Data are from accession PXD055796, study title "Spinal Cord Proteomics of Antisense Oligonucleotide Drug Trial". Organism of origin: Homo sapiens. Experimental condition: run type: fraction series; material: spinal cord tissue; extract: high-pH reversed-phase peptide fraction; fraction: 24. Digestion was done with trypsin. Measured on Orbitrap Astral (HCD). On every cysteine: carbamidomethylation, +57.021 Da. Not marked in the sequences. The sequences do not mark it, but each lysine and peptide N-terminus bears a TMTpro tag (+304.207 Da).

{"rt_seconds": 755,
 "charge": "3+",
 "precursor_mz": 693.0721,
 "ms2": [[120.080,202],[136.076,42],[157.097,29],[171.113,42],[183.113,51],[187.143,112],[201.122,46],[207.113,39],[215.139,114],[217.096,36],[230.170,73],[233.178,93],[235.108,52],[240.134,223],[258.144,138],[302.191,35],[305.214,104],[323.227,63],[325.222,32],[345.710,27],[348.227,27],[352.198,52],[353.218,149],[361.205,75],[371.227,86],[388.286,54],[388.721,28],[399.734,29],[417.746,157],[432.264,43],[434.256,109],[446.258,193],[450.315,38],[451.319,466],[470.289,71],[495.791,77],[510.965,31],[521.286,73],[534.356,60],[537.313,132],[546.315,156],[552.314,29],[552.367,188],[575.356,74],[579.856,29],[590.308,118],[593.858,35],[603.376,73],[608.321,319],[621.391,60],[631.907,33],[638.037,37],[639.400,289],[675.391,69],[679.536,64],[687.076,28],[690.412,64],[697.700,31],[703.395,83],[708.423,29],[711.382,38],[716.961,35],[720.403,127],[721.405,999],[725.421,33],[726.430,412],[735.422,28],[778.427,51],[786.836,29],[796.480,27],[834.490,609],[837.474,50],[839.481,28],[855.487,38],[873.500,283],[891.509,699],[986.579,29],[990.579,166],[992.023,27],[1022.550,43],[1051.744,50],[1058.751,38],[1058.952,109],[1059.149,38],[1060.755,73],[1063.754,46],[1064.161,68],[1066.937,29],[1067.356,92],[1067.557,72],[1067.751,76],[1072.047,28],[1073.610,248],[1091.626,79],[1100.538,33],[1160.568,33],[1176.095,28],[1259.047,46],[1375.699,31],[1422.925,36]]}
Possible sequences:
#1 ESSIIGVTLFSSTK | 99%
Modified residues: only the fixed ones
Share of listed intensity explained: 65%
Bonds covered: 13 of 13
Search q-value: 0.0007
From protein: Quinone oxidoreductase (CRYZ, Q08257)
Protein's organism: Homo sapiens
Peak labels: 451.319: y1, 552.367: y2, 639.400: y3, 726.430: y4, 873.500: y5, 986.579: y6, 593.858: y8++, 434.256: b1, 521.286: b2, 608.321: b3, 721.405: b4, 834.490: b5, 891.509: b6, 990.579: b7, 1091.626: b8, 534.356: y2-H2O, 621.391: y3-H2O, 708.423: y4-H2O, 855.487: y5-H2O, 590.308: b3-H2O, 703.395: b4-H2O, 1073.610: b8-H2O, 687.076: prec-H2O+++, 157.097: GV internal, 171.113: IG internal, 183.113: SI-H2O internal, 187.143: TL-CO internal, 201.122: SI internal, 207.113: FS-CO internal, 215.139: TL internal, 217.096: FS-H2O internal, 235.108: FS internal, 240.134: GVT-H2O internal, 258.144: GVT internal, 371.227: SIIG internal, 120.080: imm F, 305.214: tag ion